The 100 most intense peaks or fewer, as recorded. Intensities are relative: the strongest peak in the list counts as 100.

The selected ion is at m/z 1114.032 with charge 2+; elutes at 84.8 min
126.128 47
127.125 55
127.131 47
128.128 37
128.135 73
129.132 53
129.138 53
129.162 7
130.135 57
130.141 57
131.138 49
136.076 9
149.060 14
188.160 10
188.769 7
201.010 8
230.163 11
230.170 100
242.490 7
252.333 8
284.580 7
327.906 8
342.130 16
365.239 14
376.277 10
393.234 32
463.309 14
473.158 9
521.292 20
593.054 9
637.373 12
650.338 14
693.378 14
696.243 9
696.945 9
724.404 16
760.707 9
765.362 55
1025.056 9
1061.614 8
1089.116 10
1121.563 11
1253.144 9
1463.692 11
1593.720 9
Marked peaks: [(376.277, "y1 +K[TMT6plex]"), (463.309, "y2 +S"), (637.373, "y4 +SS"), (724.404, "y5 +S"), (1121.563, "y8 +SYF"), (393.234, "b1 +[TMT6plex]-Y"), (521.292, "b2 +Q"), (650.338, "b3 +E"), (765.362, "b4 +D"), (365.239, "a1"), (342.130, "int(EDP)"), (136.076, "immonium Y"), (230.170, "tag ion"), (126.128, "reporter ion"), (127.125, "reporter ion"), (127.131, "reporter ion"), (128.128, "reporter ion"), (128.135, "reporter ion"), (129.132, "reporter ion"), (129.138, "reporter ion"), (130.135, "reporter ion"), (130.141, "reporter ion"), (131.138, "reporter ion")]
Hits:
1. [TMT6plex]-YQEDPEDSYFSSSSK[TMT6plex], confident
PTMs: a TMT 6/10/11-plex tag on the N-terminus and a TMT 6/10/11-plex tag on K15
Chemical formula: C92[13C]8H145N19[15N]2O36
Theoretical neutral mass: 2226.0370 Da
Share of listed intensity explained: 81%
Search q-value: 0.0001
Source protein: ADP-ribosylation factor GTPase-activating protein 3 (Arfgap3, Q9D8S3)
Observed mass: 2226.049 Da
Stretches of unproven order: P5-D7, S8-F10

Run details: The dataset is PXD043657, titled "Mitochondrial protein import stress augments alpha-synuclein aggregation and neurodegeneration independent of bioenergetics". Sample: Mus musculus. Sample conditions: material: spinal cord, Triton X-100 insoluble fraction; extract: 0.5% Triton X-100 insoluble fraction. The proteins had been digested by trypsin. MS/MS acquired on Orbitrap Fusion Lumos.